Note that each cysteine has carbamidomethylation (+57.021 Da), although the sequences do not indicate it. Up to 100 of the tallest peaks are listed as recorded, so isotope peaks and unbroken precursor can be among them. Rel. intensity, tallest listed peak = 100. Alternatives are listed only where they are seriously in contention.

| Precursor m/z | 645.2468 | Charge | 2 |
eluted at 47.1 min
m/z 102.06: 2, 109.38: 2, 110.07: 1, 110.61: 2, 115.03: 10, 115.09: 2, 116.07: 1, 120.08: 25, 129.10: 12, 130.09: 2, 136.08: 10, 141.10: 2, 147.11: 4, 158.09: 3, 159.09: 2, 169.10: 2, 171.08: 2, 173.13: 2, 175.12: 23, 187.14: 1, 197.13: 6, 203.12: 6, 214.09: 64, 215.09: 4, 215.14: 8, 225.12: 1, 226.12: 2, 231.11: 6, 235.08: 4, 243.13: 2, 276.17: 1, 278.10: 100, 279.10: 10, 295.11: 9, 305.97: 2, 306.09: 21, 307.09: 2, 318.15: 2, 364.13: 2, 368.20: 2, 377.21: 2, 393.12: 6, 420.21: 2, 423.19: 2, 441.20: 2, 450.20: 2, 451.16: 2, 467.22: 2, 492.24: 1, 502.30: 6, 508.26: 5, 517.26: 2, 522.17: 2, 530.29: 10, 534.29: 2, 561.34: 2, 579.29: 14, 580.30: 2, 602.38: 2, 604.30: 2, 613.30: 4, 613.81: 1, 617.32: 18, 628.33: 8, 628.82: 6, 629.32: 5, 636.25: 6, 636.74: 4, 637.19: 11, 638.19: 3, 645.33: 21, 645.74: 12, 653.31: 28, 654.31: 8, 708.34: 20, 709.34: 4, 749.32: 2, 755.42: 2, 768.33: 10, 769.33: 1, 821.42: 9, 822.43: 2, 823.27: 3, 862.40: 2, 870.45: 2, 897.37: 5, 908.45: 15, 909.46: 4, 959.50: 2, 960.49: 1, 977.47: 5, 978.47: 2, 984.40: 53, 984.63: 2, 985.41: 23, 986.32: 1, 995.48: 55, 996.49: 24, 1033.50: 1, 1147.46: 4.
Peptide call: unassigned
Precursor neutral mass: 1288.479 Da

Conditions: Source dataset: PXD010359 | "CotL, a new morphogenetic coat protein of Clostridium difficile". The sample originates from Clostridioides difficile 630. Sample conditions: strain: 630; material: spores; extract: total spore proteins, urea 8 M. Digestion enzyme: trypsin. Spectra were acquired by HCD fragmentation; the instrument was Q Exactive HF.